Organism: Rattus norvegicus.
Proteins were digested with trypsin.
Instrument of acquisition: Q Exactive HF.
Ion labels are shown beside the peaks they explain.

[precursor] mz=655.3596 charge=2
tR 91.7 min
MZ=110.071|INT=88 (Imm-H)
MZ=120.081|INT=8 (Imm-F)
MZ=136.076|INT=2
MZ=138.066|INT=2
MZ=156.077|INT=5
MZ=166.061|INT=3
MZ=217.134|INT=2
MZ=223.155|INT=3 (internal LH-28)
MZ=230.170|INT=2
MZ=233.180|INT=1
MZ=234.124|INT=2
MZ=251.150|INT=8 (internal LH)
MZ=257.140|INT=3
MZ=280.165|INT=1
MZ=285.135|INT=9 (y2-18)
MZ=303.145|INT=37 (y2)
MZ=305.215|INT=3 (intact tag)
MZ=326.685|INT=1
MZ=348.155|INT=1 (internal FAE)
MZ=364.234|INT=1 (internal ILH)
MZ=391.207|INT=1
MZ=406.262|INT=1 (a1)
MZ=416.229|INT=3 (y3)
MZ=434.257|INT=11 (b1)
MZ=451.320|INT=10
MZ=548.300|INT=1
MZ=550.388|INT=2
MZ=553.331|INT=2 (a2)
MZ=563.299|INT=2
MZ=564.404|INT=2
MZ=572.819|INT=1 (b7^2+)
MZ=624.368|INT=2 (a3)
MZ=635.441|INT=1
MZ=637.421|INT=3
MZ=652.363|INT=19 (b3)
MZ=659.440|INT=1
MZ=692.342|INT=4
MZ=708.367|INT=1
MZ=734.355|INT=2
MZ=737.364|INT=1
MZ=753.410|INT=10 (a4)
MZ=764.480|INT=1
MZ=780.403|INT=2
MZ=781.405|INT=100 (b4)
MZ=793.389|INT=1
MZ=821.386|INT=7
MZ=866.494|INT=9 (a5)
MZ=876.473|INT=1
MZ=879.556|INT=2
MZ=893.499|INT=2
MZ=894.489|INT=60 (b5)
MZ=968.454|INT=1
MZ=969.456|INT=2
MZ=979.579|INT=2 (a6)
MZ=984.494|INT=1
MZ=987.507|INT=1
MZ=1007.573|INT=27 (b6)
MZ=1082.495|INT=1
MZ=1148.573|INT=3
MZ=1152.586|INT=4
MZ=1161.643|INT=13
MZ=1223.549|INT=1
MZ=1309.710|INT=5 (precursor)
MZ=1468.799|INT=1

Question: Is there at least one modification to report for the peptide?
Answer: Yes, namely a TMTpro tag on the N-terminus.

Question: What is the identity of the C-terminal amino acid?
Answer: Phenylalanine, symbol F.

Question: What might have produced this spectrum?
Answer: (tmtpro)-EFAEILHF (confident, 99%)

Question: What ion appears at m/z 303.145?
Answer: The peak at m/z 303.145 is the ion y2, which here means the last 2 residues (HF), charge 1+.